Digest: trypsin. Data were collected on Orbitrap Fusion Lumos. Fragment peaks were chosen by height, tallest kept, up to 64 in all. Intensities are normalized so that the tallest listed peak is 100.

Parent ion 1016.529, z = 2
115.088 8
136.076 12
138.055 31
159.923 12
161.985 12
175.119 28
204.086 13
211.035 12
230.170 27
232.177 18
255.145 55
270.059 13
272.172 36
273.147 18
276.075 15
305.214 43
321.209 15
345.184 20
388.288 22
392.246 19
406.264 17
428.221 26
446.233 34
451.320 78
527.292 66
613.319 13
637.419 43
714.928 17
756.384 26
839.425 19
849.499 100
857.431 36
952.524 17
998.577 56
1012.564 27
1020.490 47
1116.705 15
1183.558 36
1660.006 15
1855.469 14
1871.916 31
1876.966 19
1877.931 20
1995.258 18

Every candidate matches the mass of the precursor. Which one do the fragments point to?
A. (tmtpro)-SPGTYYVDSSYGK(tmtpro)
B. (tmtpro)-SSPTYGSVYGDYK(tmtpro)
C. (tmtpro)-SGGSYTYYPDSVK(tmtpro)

Candidate C. b and y ions matched to peaks: 2 for A, 2 for B and 9 for C.

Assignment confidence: 99%
Peak labels: y1 (451.32); y3 (637.42); y5 (849.50); y6 (1012.56); b1 (392.25); b5 (756.38); b6 (857.43); b7 (1020.49); b8 (1183.56); b6-H2O (839.43); imm(Y) (136.08); cleaved tag (305.21)